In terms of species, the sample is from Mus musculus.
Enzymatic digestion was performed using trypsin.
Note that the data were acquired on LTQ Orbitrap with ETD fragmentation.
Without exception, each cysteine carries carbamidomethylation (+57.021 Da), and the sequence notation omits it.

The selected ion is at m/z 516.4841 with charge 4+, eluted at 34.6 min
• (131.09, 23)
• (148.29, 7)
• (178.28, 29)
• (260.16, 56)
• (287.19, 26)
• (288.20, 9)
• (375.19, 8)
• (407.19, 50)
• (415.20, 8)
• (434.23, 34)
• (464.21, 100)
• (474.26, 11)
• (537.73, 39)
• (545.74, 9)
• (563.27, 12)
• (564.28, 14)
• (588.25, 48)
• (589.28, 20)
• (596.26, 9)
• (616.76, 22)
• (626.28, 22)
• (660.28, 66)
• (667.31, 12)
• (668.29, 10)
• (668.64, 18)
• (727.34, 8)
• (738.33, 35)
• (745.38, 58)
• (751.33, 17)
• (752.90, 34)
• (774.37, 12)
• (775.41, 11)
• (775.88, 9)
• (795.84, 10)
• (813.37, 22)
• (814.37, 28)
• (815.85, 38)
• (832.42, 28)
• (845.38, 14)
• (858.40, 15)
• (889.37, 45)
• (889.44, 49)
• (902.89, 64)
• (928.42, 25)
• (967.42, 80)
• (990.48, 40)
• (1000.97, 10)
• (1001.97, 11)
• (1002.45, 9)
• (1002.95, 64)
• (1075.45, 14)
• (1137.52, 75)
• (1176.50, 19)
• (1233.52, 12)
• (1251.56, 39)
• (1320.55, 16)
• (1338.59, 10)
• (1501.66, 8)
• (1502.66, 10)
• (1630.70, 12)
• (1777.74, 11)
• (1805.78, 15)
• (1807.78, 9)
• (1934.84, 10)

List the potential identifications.
EIDVDRSGTM[Oxidation]NSYEM[Oxidation]RK
Conf.: high, 99%

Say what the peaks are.
131.09: z(1)+, 260.16: c(2)+, 287.19: z(2)+, 288.20: z(2)+H+, 375.19: c(3)+, 407.19: z(6)++, 434.23: z(3)+, 464.21: z(7)++, 474.26: c(4)+, 537.73: z(8)++, 563.27: z(4)+, 564.28: z(4)+H+, 588.25: z(9)++, 589.28: c(5)+, 616.76: z(10)++, 626.28: c(11)++, 660.28: z(11)++, 727.34: z(5)+H+, 738.33: z(12)++, 745.38: c(6)+, 751.33: c(13)++, 795.84: z(13)++, 813.37: z(6)+, 814.37: z(6)+H+, 815.85: c(14)++, 832.42: c(7)+, 845.38: z(14)++, 889.37: c(15)++, 889.44: c(8)+, 902.89: z(15)++, 928.42: z(7)+H+, 967.42: c(16)++, 990.48: c(9)+, 1075.45: z(8)+H+, 1137.52: c(10)+, 1176.50: z(9)+H+, 1233.52: z(10)+H+, 1251.56: c(11)+, 1320.55: z(11)+H+, 1338.59: c(12)+, 1501.66: c(13)+, 1502.66: c(13)+ M+1, 1630.70: c(14)+, 1777.74: c(15)+, 1805.78: z(15)+H+